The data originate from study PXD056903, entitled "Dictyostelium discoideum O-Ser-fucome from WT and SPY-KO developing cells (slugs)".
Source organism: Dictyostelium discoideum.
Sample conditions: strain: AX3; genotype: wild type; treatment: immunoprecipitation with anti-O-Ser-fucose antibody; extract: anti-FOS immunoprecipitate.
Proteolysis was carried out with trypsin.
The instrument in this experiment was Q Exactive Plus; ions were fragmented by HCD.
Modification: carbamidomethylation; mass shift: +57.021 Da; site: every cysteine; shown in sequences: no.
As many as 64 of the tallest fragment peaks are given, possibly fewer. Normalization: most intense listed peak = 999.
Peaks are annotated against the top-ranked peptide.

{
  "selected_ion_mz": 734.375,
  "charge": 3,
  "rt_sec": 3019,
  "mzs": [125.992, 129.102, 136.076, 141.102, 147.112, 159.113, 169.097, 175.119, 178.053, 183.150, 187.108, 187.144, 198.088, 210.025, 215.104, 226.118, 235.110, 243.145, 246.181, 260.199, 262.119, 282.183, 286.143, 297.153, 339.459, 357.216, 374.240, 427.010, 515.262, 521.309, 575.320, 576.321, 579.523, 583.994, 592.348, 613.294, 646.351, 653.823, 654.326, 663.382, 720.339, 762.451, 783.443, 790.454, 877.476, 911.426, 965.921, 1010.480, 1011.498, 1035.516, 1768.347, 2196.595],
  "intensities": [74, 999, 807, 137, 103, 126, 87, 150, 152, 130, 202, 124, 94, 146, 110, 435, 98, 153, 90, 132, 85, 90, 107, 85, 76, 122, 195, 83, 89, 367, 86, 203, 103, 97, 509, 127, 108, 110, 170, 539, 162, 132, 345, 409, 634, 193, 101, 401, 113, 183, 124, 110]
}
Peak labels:
y2 +KI 260.199
y3 +N 374.240
y4 +F 521.309
y5 +A 592.348
y6 +A 663.382
y7 +V 762.451
y8 +D 877.476
b3 +IKD 357.216
b7 911.426
b8 +V 1010.480
b10++ +QS 613.294
b12++ +VD 720.339
b18++ 1035.516
y5-NH3 575.320
y6-NH3 646.351
b11-H2O++ 653.823
int. SV-CO 159.113
int. SV-H2O 169.097
int. SV 187.108
int. VD 215.104
int. NK 243.145
int. FN 262.119
int. DVA 286.143
imm(Y) 136.076
b11-H2O++ 13C 654.326
Top candidate: IKDFEDYVQSVDVAAFNKI [fairly confident]
PTMs: none; Bonds covered: 12 of 18; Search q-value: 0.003; From protein: Elongation factor 1-beta (efa1B, Q9GRF8); Species: Dictyostelium discoideum